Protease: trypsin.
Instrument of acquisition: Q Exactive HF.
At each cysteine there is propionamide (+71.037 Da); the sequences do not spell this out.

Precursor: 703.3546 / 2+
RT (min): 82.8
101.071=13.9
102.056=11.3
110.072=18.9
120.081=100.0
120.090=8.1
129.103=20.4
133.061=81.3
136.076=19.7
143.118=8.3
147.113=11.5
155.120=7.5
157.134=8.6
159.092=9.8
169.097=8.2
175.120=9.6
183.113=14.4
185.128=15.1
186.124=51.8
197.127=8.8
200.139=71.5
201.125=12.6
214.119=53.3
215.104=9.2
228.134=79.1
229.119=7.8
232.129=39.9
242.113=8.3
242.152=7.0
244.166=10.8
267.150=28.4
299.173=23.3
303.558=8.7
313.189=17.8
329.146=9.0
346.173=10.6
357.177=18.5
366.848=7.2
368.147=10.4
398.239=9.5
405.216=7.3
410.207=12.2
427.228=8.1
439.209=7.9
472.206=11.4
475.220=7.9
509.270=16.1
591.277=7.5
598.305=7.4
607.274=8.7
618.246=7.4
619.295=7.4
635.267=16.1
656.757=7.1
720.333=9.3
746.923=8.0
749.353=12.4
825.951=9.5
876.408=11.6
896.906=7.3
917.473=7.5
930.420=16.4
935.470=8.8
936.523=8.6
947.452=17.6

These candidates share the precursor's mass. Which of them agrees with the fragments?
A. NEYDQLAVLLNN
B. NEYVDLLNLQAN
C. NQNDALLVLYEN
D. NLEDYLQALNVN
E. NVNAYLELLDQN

D, which is NLEDYLQALNVN.

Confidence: 0.99
Assignments:
- y(1), 133.061
- y(2), 232.129
- y(3), 346.173
- b(2), 228.134
- b(3), 357.177
- b(4), 472.206
- b(5), 635.267
- b(7), 876.408
- b(8), 947.452
- y(2)-H2O, 214.119
- y(2)-NH3, 215.104
- y(3)-NH3, 329.146
- y(8)-NH3, 917.473
- b(5)-NH3, 618.246
- b(8)-NH3, 930.420
- a(2), 200.139
- a(5), 607.274
- internal-ALN, 299.173
- internal-LQA, 313.189
- internal-ALNV, 398.239
- internal-YLQ, 405.216
- internal-QALN, 427.228
- Imm-Q, 101.071
- Imm-E, 102.056
- Imm-Y, 136.076